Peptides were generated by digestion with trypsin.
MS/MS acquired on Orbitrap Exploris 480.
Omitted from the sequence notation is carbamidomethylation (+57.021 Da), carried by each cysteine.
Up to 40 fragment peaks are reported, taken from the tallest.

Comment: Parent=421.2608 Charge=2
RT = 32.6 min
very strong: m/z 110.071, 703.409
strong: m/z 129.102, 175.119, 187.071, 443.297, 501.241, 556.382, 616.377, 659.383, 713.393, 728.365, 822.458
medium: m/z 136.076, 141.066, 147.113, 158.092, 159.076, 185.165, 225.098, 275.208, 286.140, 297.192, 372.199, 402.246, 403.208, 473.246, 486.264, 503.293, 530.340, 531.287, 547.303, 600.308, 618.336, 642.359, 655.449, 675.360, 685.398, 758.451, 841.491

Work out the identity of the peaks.
y1 +K 147.113 | y2 +K 275.208 | y4 +PA 443.297 | y5 +L 556.382 | y6 +V 655.449 | b2 +GE 187.071 | b3 +V 286.140 | y1-18 129.102 | a2 159.076

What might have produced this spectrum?
1. GEVLPAKK [secure, 98%]

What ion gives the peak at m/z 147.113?
The peak at m/z 147.113 is assigned to y1, which represents the last residue (K), charge 1+.

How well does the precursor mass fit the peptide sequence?
Theoretical m/z = 421.2607, thus error = +0.2 ppm.